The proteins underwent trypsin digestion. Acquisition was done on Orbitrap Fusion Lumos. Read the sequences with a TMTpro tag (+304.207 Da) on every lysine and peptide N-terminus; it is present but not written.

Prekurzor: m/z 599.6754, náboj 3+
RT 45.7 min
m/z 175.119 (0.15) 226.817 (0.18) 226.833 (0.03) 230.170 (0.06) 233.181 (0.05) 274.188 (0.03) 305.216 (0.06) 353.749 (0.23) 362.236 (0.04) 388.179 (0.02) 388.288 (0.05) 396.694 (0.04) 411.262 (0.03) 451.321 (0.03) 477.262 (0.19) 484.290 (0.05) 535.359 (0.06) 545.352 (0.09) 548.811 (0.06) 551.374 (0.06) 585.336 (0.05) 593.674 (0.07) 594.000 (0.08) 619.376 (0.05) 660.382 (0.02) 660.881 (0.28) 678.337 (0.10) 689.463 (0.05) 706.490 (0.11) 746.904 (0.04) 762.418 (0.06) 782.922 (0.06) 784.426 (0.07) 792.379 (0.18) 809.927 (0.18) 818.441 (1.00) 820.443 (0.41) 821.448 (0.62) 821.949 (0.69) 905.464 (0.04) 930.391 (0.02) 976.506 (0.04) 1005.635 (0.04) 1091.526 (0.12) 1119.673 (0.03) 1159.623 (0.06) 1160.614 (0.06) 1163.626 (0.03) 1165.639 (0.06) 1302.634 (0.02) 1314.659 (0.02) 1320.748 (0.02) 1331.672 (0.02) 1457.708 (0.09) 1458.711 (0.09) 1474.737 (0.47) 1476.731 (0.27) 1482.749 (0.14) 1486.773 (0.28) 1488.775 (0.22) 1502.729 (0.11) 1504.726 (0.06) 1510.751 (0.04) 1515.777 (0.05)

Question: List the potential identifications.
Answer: GDSNNLADKVR
Match confidence: 0.99

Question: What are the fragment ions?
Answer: y1 (175.119), y2 (274.188), intact tag (305.216), y3++ (353.749), b1 (362.236), y4++ (411.262), b2 (477.262), p-H2O+++ (593.674), p-NH3+++ (594.000), int(ADK) (619.376), y9++ (660.881), b4 (678.337), y3-NH3 (689.463), y3 (706.490), b9++ (762.418), b5 (792.379), b6 (905.464), b7 (976.506), y6 (1005.635), b8 (1091.526), y7 (1119.673), y9 (1320.748)